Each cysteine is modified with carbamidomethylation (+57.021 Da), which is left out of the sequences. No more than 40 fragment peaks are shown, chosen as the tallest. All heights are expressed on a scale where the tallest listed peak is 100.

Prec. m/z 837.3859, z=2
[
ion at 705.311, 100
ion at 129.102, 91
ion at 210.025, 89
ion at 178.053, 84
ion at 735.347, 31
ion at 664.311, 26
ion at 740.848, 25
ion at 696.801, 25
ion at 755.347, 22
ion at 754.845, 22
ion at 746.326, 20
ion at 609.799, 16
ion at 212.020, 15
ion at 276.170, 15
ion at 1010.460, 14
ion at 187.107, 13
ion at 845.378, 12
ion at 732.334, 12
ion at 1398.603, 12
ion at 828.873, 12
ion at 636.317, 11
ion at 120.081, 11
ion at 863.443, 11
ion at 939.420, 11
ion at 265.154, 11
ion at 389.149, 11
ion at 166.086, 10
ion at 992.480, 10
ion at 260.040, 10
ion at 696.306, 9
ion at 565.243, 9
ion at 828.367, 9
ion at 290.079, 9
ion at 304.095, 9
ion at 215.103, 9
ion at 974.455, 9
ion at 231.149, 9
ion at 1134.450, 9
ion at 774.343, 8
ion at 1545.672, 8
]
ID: KFCEVAKENGMDVF (99%)
Molecular formula: C73H112N18O23S2
Calculated monoisotopic mass: 1672.7589 Da
Precursor error: -1.0 ppm
Cleavages seen: 9 of 13
Source protein: Pyruvate carboxylase, mitochondrial (PC, P11498)
Protein positions: 661-674
Taxon: Homo sapiens
Measured neutral mass: 1672.757 Da
Fragment matches:
[
ion at 705.311, 100 = b12^2
ion at 129.102, 91 = ?
ion at 210.025, 89 = ?
ion at 178.053, 84 = ?
ion at 735.347, 31 = b6
ion at 664.311, 26 = b5
ion at 740.848, 25 = ?
ion at 696.801, 25 = b12-NH3^2
ion at 755.347, 22 = b13^2 iso1
ion at 754.845, 22 = b13^2
ion at 746.326, 20 = b13-NH3^2
ion at 609.799, 16 = ?
ion at 212.020, 15 = ?
ion at 276.170, 15 = b2
ion at 1010.460, 14 = y9
ion at 187.107, 13 = int. DV-CO
ion at 845.378, 12 = ?
ion at 732.334, 12 = ?
ion at 1398.603, 12 = y12
ion at 828.873, 12 = precursor-NH3^2
ion at 636.317, 11 = a5
ion at 120.081, 11 = imm. F
ion at 863.443, 11 = b7
ion at 939.420, 11 = y8
ion at 265.154, 11 = y2
ion at 389.149, 11 = int. CEV
ion at 166.086, 10 = y1
ion at 992.480, 10 = b8
ion at 260.040, 10 = ?
ion at 696.306, 9 = b12-H2O^2
ion at 565.243, 9 = b4
ion at 828.367, 9 = ?
ion at 290.079, 9 = int. CE
ion at 304.095, 9 = int. GMD
ion at 215.103, 9 = int. DV
ion at 974.455, 9 = ?
ion at 231.149, 9 = ?
ion at 1134.450, 9 = ?
ion at 774.343, 8 = ?
ion at 1545.672, 8 = y13
]

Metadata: The sample originates from Homo sapiens. Sarkosyl-insoluble filaments were extracted from cortex of individuals with FTLD-TDP Type C and analysed by chymotryptic peptide mass spectrometry. The aim was to identify the proteins that make up the filaments, including ANXA11 together with TDP-43. Runs are STAGE-tip peptide fractions from two individuals. Sample conditions: material: prefrontal cortex, sarkosyl-insoluble filament extract; clinical group: FTLD-TDP type C; extract: sarkosyl-insoluble, chymotrypsin digest; fraction: 4. Digestion enzyme: chymotrypsin. Acquisition: HCD on Q Exactive Plus.